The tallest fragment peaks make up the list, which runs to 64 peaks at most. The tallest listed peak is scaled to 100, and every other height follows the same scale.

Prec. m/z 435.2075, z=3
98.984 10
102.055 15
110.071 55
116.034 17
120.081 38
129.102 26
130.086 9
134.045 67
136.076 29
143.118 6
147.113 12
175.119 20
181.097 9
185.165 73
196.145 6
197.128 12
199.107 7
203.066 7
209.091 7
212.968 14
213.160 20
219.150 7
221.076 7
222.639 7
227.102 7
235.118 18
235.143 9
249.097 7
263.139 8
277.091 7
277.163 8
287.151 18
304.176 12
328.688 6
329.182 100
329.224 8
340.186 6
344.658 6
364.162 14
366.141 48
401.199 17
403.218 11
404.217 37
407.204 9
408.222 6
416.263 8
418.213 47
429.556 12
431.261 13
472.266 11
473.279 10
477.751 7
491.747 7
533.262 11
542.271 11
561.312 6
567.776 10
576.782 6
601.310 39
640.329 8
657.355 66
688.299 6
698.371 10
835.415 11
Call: FRPAEPHFTSD - 99%
Modified residues: none | Formula: C59H82N16O18 | Backbone bonds with an ion: 7 of 10 | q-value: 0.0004 | From protein: Dipeptidyl peptidase 4 (DPP4, P81425) | Organism: Bos taurus | Observed mass: 1302.601 Da | Residues whose order the peaks leave open: F1-R2, P3-A4, P6-H7
Peaks accounted for: 134.05 -> y1, 221.08 -> y2, 304.18 -> b2, 472.27 -> b4, 601.31 -> b5, 835.42 -> b7, 418.21 -> b7++, 491.75 -> b8++, 542.27 -> b9++, 116.03 -> y1-H2O, 203.07 -> y2-H2O, 287.15 -> b2-NH3, 533.26 -> b9-H2O++, 576.78 -> b10-H2O++, 364.16 -> EPH internal, 102.06 -> imm(E), 110.07 -> imm(H), 120.08 -> imm(F)

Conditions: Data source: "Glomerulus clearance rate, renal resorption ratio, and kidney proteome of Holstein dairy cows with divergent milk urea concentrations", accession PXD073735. This one is from Bos taurus. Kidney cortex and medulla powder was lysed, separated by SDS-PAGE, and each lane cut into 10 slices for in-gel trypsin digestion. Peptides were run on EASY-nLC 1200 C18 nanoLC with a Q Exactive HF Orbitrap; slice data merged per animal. Sample details: strain: German Holstein; material: kidney cortex and medulla; medium: total mixed ration, 15% crude protein. Proteins were proteolysed with trypsin. Instrument of acquisition: Q Exactive HF.